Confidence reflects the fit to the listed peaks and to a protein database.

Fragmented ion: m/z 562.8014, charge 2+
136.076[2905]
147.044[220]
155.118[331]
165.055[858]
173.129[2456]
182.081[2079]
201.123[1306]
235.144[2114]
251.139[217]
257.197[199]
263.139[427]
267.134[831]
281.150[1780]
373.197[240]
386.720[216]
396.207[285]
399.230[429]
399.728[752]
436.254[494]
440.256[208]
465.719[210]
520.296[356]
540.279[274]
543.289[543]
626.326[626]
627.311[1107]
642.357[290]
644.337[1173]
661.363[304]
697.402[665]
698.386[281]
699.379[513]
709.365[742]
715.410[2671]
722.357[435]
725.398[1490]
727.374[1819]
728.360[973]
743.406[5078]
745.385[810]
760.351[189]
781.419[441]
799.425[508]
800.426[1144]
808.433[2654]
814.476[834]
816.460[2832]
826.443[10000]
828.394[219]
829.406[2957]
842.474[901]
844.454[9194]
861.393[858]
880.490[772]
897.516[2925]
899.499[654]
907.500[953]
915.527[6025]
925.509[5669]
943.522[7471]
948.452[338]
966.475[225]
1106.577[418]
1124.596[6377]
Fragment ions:
y1 182.081
y2 281.150
b4 543.289
b5 644.337
b6 743.406
b7 844.454
b8 943.522
y2-H2O 263.139
b5-H2O 626.326
b5-NH3 627.311
b6-H2O 725.398
b7-H2O 826.443
b8-H2O 925.509
a6 715.410
a7 816.460
a8 915.527
precursor 1124.596
int(TV-CO) 173.129
int(TV) 201.123
imm Y 136.076
Sequence: RKEETVTVY
Certainty: 99%
Molecular formula: C49H81N13O17
Monoisotopic mass: 1123.5873 Da
Mass error: +0.8 ppm
Matched intensity: 69%
Backbone bonds with an ion: 5 of 8
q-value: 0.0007
Source protein: Uridine-cytidine kinase 2 (UCK2, Q9BZX2)
Organism: Homo sapiens
Order not shown by the fragments: R1-E4

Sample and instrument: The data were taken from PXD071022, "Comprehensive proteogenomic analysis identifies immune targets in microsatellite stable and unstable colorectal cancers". The sample is from Homo sapiens. Sample conditions: material: primary tumor tissue (colon); clinical group: colorectal adenocarcinoma; extract: HLA class I peptides (W6/32 immunoprecipitation). The analysis was done without digesting the sample with a protease. Run on Orbitrap Ascend.